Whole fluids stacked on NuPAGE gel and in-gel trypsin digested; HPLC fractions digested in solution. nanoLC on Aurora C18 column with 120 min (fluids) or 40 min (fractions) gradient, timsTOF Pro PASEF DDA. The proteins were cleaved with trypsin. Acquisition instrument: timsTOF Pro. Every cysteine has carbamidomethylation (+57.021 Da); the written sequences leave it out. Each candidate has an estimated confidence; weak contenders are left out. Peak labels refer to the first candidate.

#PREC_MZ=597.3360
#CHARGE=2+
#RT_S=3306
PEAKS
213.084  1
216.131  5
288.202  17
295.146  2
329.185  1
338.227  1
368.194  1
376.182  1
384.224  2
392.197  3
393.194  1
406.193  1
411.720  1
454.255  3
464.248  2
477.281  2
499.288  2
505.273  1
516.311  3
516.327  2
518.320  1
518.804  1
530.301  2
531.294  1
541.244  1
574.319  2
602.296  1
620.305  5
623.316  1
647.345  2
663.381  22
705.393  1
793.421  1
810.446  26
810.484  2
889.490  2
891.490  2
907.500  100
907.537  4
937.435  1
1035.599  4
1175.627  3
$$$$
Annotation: {"y2 +LR": 288.202, "y4 +ID": 516.311, "y5 +F": 663.381, "y6 +F": 810.446, "y7 +P": 907.500, "y7 2+": 454.255, "y8 +K": 1035.599, "b4": 384.224, "b5 +F": 531.294, "y4-NH3": 499.288, "y6-NH3": 793.421, "y7-H2O": 889.490, "internal FF": 295.146, "internal PFF": 392.197, "internal PFFID": 620.305}
Proposed sequence: ASKPFFIDLR
Estimated confidence: 0.99
Close rivals: -
Formula: C57H88N14O14 | Calculated mass: 1192.6604 Da | Precursor mass error: -2.5 ppm | Explained intensity: 81% | Bonds covered: 6 of 9 | Order not shown by the fragments: A1-S2, I7-D8, L9-R10